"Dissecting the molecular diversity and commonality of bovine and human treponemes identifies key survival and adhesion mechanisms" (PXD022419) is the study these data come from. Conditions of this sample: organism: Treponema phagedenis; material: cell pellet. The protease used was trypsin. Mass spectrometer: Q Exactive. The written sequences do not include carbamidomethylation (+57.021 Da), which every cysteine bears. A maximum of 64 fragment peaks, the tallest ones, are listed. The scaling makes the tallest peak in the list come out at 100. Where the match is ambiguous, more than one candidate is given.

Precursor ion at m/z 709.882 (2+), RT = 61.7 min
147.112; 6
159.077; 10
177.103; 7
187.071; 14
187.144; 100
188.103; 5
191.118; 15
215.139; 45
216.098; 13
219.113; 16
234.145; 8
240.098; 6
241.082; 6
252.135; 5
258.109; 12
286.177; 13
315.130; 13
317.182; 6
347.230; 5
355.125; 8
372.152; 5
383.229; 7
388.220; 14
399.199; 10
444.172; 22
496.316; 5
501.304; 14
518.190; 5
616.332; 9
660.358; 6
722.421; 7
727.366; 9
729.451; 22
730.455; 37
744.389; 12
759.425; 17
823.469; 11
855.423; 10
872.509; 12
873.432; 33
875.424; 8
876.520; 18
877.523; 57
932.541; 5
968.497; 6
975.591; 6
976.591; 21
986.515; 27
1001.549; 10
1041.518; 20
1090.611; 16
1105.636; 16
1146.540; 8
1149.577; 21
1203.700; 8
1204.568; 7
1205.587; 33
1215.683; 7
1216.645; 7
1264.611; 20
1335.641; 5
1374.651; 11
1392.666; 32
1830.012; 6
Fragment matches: 147.112 (y(1)+) | 159.077 (a(2)+) | 187.071 (b(2)+) | 234.145 (y(2)+) | 315.130 (b(3)+) | 347.230 (y(3)+) | 444.172 (b(4)+) | 729.451 (y(7)+) | 876.520 (y(8)+) | 975.591 (y(9)+)
Candidate: DAQEVFPATILSK
Estimated confidence: fairly high
Modifications: none | Chemical formula: C64H103N15O21 | Theoretical neutral mass: 1417.7453 Da | Bond coverage: 8 of 12 | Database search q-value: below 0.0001 | Protein: Ribonuclease Z (rnz, A0AAE6IW99) | Neutral mass: 1417.749 Da